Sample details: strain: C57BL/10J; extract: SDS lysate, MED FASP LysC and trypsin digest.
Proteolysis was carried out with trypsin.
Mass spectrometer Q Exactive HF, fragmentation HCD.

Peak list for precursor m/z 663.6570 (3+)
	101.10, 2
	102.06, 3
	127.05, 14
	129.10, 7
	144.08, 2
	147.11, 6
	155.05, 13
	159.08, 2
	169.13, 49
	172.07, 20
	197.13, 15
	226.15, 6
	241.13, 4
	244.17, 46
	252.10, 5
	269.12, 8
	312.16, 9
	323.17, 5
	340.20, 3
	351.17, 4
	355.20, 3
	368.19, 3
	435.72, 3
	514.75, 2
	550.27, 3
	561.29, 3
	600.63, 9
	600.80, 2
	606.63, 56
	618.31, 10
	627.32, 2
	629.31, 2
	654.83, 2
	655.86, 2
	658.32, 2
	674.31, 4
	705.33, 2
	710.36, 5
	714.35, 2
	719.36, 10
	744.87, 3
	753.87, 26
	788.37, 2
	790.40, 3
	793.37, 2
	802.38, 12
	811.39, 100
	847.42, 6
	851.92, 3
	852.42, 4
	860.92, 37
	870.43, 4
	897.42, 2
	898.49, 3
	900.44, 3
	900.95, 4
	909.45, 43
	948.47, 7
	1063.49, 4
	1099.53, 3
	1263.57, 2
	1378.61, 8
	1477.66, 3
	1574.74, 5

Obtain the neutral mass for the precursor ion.
With 1.00728 as the proton mass, (m/z − 1.00728) × 3 = 1987.949 Da.

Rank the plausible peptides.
{"GNPVN(+0.98)STRVDTGATGSTEPK": "near certain"}

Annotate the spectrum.
102.06 = imm. E, 129.10 = y1-H2O, 144.08 = a2, 147.11 = y1, 155.05 = b2-NH3, 159.08 = internal-TG, 169.13 = internal-PV-CO, 172.07 = b2, 197.13 = internal-PV, 226.15 = y2-H2O, 241.13 = a3, 244.17 = y2, 252.10 = b3-NH3, 269.12 = b3, 312.16 = internal-PVN(+0.98), 340.20 = a4, 351.17 = b4-NH3, 355.20 = y3-H2O, 368.19 = b4, 561.29 = y5, 606.63 = y18^3, 618.31 = y6, 710.36 = y14^2, 719.36 = y7, 744.87 = y15-H2O^2, 753.87 = y15^2, 790.40 = y8, 802.38 = y16-H2O^2, 811.39 = y16^2, 847.42 = y9, 851.92 = y17-H2O^2, 852.42 = y17-H2O^2 iso1, 860.92 = y17^2, 900.44 = y18-H2O^2, 900.95 = y18-H2O^2 iso1, 909.45 = y18^2, 948.47 = y10, 1063.49 = y11